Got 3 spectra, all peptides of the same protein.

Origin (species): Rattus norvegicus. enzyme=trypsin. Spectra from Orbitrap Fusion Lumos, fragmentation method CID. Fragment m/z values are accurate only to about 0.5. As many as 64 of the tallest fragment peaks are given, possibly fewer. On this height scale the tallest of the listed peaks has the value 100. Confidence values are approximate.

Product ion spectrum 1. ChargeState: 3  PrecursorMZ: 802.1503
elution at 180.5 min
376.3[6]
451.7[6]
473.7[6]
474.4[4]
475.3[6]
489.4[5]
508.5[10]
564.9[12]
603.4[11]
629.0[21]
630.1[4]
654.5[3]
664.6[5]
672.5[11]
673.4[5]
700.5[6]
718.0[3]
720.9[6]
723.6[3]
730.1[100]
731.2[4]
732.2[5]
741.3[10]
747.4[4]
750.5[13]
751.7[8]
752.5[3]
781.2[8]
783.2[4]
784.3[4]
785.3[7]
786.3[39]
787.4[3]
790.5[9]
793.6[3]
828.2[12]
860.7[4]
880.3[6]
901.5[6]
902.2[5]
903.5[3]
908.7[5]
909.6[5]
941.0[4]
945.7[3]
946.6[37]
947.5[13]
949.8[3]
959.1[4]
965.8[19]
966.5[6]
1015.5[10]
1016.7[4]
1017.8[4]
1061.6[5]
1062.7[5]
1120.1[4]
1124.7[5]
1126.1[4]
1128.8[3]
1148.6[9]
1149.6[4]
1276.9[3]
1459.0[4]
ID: (tmt)-K(tmt)VESIIQSDPVFNLK(tmt)
Estimated confidence: firm, 99%
Other contenders: -
Peak annotations: y1 = 376.3 | y2 = 489.4 | y3 = 603.4 | y4 = 750.5 | y6 = 946.6 | y7 = 1061.6 | y8 = 1148.6 | y9 = 1276.9 | b5++ = 508.5 | b6 = 1128.8 | b6++ = 564.9 | b7++ = 629.0 | b8++ = 672.5 | b9 = 1459.0 | b9++ = 730.1 | b11++ = 828.2 | b12++ = 901.5 | y12-H2O++ = 786.3 | b5 or b14++ = 1015.5 | y4 isotope = 751.7 | y6 isotope = 947.5 | y7 isotope = 1062.7 | y8 isotope = 1149.6

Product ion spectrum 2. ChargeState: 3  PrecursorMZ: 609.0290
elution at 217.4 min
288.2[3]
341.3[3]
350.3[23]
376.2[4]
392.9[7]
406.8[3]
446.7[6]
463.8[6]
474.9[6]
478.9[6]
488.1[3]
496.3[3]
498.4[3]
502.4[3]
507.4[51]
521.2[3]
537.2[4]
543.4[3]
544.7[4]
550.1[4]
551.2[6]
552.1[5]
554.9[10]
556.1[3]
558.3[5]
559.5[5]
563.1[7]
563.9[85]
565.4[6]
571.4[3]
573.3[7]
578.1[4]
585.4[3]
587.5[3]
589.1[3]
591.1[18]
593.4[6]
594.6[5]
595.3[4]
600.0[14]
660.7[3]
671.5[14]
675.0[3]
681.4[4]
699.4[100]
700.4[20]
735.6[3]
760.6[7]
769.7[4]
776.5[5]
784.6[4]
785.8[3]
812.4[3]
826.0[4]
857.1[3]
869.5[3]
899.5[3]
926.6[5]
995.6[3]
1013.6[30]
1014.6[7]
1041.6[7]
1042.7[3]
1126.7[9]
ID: (tmt)-LTNILDGGLPNTVLR
Estimated confidence: firm, 99%
Other contenders: -
Peak annotations: y2 = 288.2 | y6 = 699.4 | y6++ = 350.3 | y7++ = 406.8 | y8 = 869.5 | y9 = 926.6 | y9++ = 463.8 | y10 = 1041.6 | b3 = 558.3 | b4 = 671.5 | b5 = 784.6 | b6 = 899.5 | b8 = 1013.6 | b8++ = 507.4 | b9 = 1126.7 | b9++ = 563.9 | b14++ = 826.0 | y6-H2O = 681.4 | b8-H2O = 995.6 | b9-H2O++ = 554.9 | y6 isotope = 700.4 | b8 isotope = 1014.6 | y10 isotope = 1042.7

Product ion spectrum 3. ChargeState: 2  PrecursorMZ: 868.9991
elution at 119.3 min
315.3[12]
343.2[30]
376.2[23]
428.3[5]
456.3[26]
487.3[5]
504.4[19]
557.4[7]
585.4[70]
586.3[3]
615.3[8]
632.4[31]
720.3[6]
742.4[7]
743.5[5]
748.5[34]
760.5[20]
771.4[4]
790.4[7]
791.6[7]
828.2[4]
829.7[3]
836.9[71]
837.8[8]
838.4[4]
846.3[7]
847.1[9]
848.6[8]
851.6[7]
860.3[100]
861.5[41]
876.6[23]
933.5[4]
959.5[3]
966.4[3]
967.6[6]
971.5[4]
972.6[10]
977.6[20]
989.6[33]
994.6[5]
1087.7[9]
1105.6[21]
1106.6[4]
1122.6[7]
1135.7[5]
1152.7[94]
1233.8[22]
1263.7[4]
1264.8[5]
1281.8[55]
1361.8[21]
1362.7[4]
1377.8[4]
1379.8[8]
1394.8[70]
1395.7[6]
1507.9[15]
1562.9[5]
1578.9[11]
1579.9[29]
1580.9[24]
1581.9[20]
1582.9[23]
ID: (tmt)-ILEYQTQQQK(tmt)
Estimated confidence: firm, 99%
Other contenders: -
Peak annotations: y1 = 376.2 | y2 = 504.4 | y3 = 632.4 | y4 = 760.5 | y5 = 861.5 | y6 = 989.6 | y7 = 1152.7 | y8 = 1281.8 | y9 = 1394.8 | b1 = 343.2 | b2 = 456.3 | b3 = 585.4 | b4 = 748.5 | b5 = 876.6 | b6 = 977.6 | b7 = 1105.6 | b8 = 1233.8 | b9 = 1361.8 | y2-NH3 = 487.3 | y4-H2O = 742.4 | y6-H2O = 971.5 | y6-NH3 = 972.6 | y7-NH3 = 1135.7 | y8-H2O = 1263.7 | y8-NH3 = 1264.8 | y9-NH3 = 1377.8 | b6-H2O = 959.5 | b7-H2O = 1087.7 | a1 = 315.3 | a2 = 428.3 | a3 = 557.4 | a5 = 848.6 | parent-H2O++ = 860.3 | b3 isotope = 586.3 | b7 isotope = 1106.6 | b9 isotope = 1362.7 | y9 isotope = 1395.7

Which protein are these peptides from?
Peroxisomal acyl-coenzyme A oxidase 2 (Acox2, P97562).

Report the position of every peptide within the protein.
LTNILDGGLPNTVLR (36-50), KVESIIQSDPVFNLK (52-66), ILEYQTQQQK (337-346).

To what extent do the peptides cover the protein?
40 of 681 amino acid residues (6%).